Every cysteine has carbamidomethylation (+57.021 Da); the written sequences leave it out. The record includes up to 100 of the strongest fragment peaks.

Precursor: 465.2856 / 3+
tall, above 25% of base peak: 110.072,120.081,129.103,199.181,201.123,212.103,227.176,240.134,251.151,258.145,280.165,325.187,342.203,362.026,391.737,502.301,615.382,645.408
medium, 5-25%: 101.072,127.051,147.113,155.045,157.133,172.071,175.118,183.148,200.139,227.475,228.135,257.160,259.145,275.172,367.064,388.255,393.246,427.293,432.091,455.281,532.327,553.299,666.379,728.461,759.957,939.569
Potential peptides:
1. IIDIPNLINIQK: 99%
PTMs: none
Intensity explained: 48%
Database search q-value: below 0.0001
Organism: Myxococcus xanthus
Ion assignments: y_1+ +K at 147.11 | y_2+ +Q at 275.17 | y_3+ +I at 388.26 | y_4+ +N at 502.30 | y_5+ +I at 615.38 | y_6+ +L at 728.46 | y_8+ +PN at 939.57 | b_2+ +II at 227.18 | b_3+ +D at 342.20 | b_4+ +I at 455.28 | b_6+ +PN at 666.38 | y_1-H2O+ at 129.10 | y_2-H2O+ at 257.16 | y_2-NH3+ at 258.15 | a_2+ at 199.18 | a_4+ at 427.29 | IPN internal at 325.19 | immonium Q at 101.07

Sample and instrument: The material is from Myxococcus xanthus DK 1622. Experimental condition: strain: DK1622 derivative. Digestion: trypsin. Instrument used: Q Exactive.